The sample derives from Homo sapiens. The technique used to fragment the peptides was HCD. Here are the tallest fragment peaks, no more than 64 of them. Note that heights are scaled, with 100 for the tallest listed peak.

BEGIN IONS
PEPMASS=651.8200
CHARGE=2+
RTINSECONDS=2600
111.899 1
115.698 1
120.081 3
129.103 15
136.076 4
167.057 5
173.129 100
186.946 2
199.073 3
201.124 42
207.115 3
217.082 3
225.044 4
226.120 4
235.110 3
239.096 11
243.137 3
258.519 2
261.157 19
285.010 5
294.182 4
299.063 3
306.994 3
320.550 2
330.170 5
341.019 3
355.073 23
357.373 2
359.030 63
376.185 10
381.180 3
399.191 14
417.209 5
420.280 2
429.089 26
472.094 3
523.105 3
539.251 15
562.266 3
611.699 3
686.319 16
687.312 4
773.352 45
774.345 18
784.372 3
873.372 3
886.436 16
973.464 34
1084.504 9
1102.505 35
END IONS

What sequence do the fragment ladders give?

The neutral mass is 1301.625 Da for the 2+ precursor at m/z 651.8200.

y series from the C-terminal end, starting value H2O + H+ (19.018):
y2 261.157: +242.139 = maybe E + L/I, or K + N; order not shown
y3 376.185: +115.028 = D
y4 539.251: +163.066 = Y
y5 686.319: +147.068 = F
y6 773.352: +87.033 = S
y7 886.436: +113.084 = L/I
y8 973.464: +87.028 = S
y9 1102.505: +129.041 = E
Step from the final y ion to the whole peptide (MH+): 200.13 = maybe L/I + S, or T + V; order not shown

b ladder as read from the N-terminus, with a proton (1.007) as the base:
b2 201.124: +200.117 = maybe L/I + S, or T + V; order not shown
b3 330.170: +129.046 = E

Together the steps give <gap 200.117>ESLSFYD<gap 242.139>, with each open stretch written as its mass. L stands for leucine or isoleucine, which have the same mass.

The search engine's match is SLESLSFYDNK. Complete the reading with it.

SL accounts for the 200.117 gap (calc. 200.116).
NK accounts for the 242.139 gap (calc. 242.138).
Its calculated mass is 1301.614 Da, and the precursor gives 1301.625.

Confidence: 99%
Assignments: {"120.081": "imm. F", "129.103": "y1-H2O", "136.076": "imm. Y", "173.129": "a2", "199.073": "int. ES-H2O", "201.124": "b2", "207.115": "int. SF-CO", "217.082": "int. ES", "235.110": "int. SF", "243.137": "int. LE", "261.157": "y2", "330.170": "b3", "376.185": "y3", "399.191": "b4-H2O", "539.251": "y4", "686.319": "y5", "773.352": "y6", "886.436": "y7", "973.464": "y8", "1084.504": "y9-H2O", "1102.505": "y9"}